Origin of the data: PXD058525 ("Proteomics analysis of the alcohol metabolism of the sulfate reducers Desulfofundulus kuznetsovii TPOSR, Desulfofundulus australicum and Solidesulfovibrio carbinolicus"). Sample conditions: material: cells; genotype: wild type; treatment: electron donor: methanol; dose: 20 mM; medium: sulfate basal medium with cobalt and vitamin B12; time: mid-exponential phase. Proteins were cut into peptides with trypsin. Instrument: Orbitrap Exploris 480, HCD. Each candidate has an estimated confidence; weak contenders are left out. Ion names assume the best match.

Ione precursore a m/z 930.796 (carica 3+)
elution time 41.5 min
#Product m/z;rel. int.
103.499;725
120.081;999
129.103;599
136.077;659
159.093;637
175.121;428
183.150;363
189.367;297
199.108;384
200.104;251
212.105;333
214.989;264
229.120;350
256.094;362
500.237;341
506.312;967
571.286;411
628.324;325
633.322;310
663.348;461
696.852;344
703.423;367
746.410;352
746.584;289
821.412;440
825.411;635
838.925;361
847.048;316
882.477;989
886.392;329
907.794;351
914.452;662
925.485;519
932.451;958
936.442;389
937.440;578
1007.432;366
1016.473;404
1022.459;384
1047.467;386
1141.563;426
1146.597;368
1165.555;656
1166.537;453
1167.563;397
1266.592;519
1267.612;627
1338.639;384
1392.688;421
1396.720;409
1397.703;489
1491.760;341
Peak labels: 120.081 is immonium F; 136.077 is immonium Y; 175.121 is y1; 229.120 is b2; 571.286 is b10^2; 663.348 is b12^2; 821.412 is y6; 825.411 is y14^2; 936.442 is y7; 1047.467 is y8-17; 1141.563 is b10; 1165.555 is y9; 1167.563 is y20-18^2; 1266.592 is y10; 1396.720 is b13
Proposed peptides: {"LDLPHGPTYFLAAQTTQDEQEFLR": "high, 90%"}
Modified residues: none | Molecular formula: C126H188N32O40 | Matched intensity: 31% | Cleavages seen: 9 of 23 | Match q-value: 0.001 | Residues the ladder does not order: L1-D2, L3-F10, L11-A12, T16-Q17, E19-L23